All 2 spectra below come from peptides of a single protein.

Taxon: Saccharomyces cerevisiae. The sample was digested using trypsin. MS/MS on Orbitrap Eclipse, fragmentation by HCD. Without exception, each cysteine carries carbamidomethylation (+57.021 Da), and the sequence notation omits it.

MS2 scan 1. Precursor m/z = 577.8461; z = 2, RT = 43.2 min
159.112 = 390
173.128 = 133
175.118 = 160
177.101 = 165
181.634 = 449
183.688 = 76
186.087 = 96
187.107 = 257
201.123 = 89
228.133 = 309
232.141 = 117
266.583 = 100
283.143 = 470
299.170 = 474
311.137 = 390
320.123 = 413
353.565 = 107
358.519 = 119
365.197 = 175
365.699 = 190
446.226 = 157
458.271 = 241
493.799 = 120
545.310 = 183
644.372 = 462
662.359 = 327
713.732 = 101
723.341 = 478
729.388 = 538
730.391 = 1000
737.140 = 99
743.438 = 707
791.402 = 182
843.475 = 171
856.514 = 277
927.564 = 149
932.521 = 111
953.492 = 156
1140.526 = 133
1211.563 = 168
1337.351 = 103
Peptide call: LNAIVVVVDGR [0.99]
Peak annotations: 175.118 is y1, 228.133 is b2, 232.141 is y2, 299.170 is b3, 545.310 is y5, 644.372 is y6, 743.438 is y7, 856.514 is y8, 927.564 is y9

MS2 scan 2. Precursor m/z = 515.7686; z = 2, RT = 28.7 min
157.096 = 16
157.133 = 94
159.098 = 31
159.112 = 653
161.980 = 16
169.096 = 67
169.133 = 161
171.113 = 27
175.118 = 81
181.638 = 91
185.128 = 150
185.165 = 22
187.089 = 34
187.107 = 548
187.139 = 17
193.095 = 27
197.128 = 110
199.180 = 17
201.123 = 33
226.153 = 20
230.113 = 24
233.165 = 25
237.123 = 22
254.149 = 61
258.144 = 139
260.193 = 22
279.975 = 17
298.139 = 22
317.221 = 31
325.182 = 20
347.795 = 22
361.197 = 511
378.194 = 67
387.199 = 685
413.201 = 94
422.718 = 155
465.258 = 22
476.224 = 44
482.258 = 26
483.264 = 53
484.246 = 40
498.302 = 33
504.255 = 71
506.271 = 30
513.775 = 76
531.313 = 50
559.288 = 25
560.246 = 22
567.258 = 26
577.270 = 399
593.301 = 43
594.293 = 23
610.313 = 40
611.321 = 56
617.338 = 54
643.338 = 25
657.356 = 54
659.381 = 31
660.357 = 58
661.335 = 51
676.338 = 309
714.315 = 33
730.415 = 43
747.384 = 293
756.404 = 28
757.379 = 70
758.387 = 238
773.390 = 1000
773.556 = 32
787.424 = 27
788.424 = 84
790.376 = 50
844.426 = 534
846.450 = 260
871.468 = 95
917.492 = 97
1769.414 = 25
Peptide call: SVAPVTDWR [0.99]
Peak annotations: 159.112 is a2, 169.096 is b2-H2O, 169.133 is int(PV-CO), 171.113 is int(VA), 175.118 is y1, 187.107 is b2, 197.128 is int(PV), 201.123 is int(VT), 258.144 is b3, 361.197 is y2, 378.194 is y6-H2O(2+), 387.199 is y6(2+), 413.201 is int(PVTD), 422.718 is y7(2+), 476.224 is y3, 560.246 is y4-NH3, 577.270 is y4, 676.338 is y5, 773.390 is y6, 844.426 is y7

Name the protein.
Dipeptidyl aminopeptidase B (DAP2, P18962).

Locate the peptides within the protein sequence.
LNAIVVVVDGR (620-630), SVAPVTDWR (702-710).

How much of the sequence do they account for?
They cover 20 of 818 residues (2%).